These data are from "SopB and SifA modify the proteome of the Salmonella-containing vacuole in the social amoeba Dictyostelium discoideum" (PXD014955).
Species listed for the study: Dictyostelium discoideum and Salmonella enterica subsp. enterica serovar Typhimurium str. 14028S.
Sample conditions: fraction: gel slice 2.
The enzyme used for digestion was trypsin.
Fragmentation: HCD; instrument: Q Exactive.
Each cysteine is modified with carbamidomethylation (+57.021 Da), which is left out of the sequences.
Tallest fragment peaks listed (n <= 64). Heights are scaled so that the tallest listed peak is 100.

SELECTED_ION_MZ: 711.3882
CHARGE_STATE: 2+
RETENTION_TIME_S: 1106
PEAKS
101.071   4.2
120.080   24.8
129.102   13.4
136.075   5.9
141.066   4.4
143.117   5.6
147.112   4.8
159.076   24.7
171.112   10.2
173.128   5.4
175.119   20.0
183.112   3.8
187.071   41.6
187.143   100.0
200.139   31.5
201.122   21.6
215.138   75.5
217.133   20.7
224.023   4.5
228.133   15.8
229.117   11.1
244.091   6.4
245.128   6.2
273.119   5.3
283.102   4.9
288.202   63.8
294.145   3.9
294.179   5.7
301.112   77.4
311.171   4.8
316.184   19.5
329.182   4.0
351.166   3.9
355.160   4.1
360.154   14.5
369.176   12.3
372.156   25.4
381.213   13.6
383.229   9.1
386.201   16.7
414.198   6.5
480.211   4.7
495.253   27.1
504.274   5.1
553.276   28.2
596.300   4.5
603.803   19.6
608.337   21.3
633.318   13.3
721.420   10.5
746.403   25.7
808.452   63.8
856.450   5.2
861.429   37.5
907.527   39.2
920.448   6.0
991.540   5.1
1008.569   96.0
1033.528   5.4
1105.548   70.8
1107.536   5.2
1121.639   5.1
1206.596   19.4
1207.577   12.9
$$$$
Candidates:
1. GENITVSIINSFK: very strong, 99%
Mods: none; Chemical formula: C63H104N16O21; Monoisotopic mass: 1420.7562 Da; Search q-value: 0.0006; Order taken from the database: G1-E2
Labelled peaks: 120.080 (immonium F), 129.102 (y1-H2O), 147.112 (y1), 159.076 (a2), 187.071 (b2), 273.119 (a3), 283.102 (b3-H2O), 294.179 (y2), 301.112 (b3), 311.171 (int NIT-H2O), 329.182 (int NIT), 381.213 (y3), 386.201 (a4), 414.198 (b4), 495.253 (y4), 596.300 (b6-H2O), 608.337 (y5), 721.420 (y6), 808.452 (y7), 907.527 (y8), 991.540 (y9-NH3), 1008.569 (y9), 1121.639 (y10)